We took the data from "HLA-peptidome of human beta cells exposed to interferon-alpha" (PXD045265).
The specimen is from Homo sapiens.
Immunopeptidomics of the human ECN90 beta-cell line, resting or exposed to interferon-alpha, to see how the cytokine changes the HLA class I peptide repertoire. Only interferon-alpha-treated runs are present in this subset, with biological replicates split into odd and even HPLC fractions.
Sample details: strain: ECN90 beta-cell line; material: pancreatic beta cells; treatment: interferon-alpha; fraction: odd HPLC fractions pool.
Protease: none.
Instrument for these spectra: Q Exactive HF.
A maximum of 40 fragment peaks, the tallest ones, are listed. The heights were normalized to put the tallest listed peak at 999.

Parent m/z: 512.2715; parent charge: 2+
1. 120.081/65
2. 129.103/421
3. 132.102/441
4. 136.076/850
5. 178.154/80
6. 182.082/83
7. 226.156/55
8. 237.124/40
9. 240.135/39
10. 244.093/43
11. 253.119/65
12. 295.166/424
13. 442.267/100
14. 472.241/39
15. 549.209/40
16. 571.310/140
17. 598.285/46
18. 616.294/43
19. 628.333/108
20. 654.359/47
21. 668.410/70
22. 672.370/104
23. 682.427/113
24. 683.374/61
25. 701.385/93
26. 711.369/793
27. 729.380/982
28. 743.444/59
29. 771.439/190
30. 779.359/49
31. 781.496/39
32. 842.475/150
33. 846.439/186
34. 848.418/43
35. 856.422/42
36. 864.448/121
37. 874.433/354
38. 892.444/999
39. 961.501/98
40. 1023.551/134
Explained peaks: 132.102 is y(1)+; 136.076 is Y immonium; 240.135 is b(2)-H2O+; 295.166 is y(2)+; 442.267 is b(4)+; 571.310 is b(5)+; 628.333 is b(6)+; 701.385 is a(7)+; 711.369 is b(7)-H2O+; 729.380 is b(7)+; 864.448 is a(8)+; 874.433 is b(8)-H2O+; 892.444 is b(8)+
Proposed sequence: KEAIEGTYI
Assignment confidence: high
Lower-ranked matches: nothing close
Elemental formula: C46H74N10O16
Share of listed intensity explained: 69%
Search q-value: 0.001
Source protein: Small ribosomal subunit protein uS17 (RPS11, P62280)
Protein positions: 48-56
Organism: Homo sapiens
Residues whose order the peaks leave open: K1-I4